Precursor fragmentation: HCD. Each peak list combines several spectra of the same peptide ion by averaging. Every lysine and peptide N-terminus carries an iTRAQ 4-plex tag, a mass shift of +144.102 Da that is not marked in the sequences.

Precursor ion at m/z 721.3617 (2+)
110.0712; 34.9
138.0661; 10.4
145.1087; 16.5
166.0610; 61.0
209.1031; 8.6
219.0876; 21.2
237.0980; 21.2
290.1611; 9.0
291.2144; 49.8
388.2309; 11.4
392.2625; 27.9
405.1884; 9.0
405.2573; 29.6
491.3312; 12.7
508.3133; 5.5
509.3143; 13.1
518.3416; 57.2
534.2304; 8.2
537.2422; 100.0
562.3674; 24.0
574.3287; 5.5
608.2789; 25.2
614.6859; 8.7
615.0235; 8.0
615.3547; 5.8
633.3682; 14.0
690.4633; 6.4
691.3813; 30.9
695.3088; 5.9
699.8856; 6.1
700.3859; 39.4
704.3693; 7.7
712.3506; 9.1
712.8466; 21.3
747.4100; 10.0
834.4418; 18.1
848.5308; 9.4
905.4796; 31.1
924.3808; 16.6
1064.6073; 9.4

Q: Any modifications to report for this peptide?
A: No modifications to list.

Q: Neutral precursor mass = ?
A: Taking the proton mass 1.00728 off the m/z and then multiplying by 2 gives 1440.709 Da.

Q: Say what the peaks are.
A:
y1 291.2144
y2 405.2573
y3 518.3416
y4 633.3682
y5 747.4100
y6 834.4418
y7 905.4796
b3 537.2422
b4 608.2789
b5 695.3088
b7 924.3808
y2-17 388.2309
y4-18 615.3547
b2-17 405.1884
prec-18^2 712.3506
prec-17^2 712.8466
cleaved tag 145.1087

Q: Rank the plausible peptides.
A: YNDASNDLNK
Confidence in the match: 99%

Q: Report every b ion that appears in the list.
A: b3, b4, b5 and b7.